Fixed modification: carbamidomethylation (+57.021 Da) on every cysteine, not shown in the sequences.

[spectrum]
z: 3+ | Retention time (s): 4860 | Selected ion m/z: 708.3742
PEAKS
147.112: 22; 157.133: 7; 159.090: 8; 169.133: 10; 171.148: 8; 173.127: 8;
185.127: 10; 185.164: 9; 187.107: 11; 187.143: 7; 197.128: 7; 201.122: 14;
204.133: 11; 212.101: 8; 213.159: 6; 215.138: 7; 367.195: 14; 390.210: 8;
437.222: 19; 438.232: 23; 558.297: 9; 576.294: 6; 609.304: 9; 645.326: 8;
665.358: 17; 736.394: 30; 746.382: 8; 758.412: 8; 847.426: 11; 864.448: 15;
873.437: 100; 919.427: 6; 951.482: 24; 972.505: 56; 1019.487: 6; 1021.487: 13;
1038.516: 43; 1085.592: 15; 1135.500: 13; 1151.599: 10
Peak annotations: 147.11 [y1], 367.20 [y3], 438.23 [y4], 665.36 [y6], 736.39 [y7], 864.45 [y8], 951.48 [y9], 1038.52 [y10], 1151.60 [y11], 558.30 [b5], 645.33 [b6], 758.41 [b7], 873.44 [b8], 437.22 [b8++], 972.51 [b9], 1085.59 [b10], 1021.49 [y10-NH3], 157.13 [int IA-CO], 173.13 [int SL-CO], 185.13 [int IA], 185.16 [int VL-CO], 201.12 [int SL], 213.16 [int VL]
Assignment: TTRAQSLDVLSSQANIAGYK (confidence 98%)
PTMs: none | Error: -0.5 ppm | Share of listed intensity explained: 77% | Backbone bonds with an ion: 13 of 19 | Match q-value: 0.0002 | Neutral mass: 2122.101 Da | Order not shown by the fragments: T1-Q5, N15-I16, G18-Y19

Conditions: Digestion of the proteins employed trypsin. Fragmentation: HCD; instrument: Q Exactive Plus.